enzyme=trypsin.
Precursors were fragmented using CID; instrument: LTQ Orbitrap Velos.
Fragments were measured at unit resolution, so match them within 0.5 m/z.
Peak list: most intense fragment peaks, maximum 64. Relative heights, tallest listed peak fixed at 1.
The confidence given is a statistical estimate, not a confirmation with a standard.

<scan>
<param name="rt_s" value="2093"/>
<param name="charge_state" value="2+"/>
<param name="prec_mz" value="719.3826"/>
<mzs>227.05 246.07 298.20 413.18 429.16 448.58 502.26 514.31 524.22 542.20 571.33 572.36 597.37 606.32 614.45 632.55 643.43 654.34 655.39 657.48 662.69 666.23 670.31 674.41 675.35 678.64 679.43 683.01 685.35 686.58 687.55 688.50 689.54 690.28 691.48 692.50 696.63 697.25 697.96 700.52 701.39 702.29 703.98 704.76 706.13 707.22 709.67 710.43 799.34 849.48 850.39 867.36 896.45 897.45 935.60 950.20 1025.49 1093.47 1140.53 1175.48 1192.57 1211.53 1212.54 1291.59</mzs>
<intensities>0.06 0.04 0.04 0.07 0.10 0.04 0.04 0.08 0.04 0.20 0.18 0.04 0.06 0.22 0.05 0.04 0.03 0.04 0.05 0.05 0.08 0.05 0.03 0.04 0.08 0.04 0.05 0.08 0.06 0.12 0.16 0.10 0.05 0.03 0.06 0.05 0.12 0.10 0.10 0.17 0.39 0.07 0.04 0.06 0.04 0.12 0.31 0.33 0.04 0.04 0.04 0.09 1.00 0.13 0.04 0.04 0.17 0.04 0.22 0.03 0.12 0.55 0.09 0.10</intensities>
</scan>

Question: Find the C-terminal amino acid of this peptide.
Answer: That is lysine (K).

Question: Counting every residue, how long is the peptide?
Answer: 13 residues long.

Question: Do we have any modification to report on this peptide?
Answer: The answer is no.

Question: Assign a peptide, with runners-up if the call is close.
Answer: IIADEPNNPEVVK (0.99)

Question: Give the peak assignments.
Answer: y(8) (896.45), y(11) (1211.53), precursor-18^2 (710.43), y(11)^2 (606.32), y(10) (1140.53), b(5) (542.20), y(5) (571.33), y(9) (1025.49), y(8) isotope (897.45), b(11) (1192.57), b(12) (1291.59), b(8) (867.36), y(11) isotope (1212.54), y(12)^2 (662.69), a(5) (514.31), b(4) (413.18), b(2) (227.05), y(6) (685.35), y(2) (246.07), y(5) isotope (572.36), b(8)-18 (849.48), b(5)-18 (524.22), b(10) (1093.47), b(3) (298.20), y(7) (799.34), b(11)-17 (1175.48)

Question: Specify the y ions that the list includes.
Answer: y2, y5, y6, y7, y8, y9, y10, y11 and y12.

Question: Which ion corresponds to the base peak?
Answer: The peak at m/z 896.45 belongs to y(8), i.e. the last 8 residues (PNNPEVVK), charge 1+.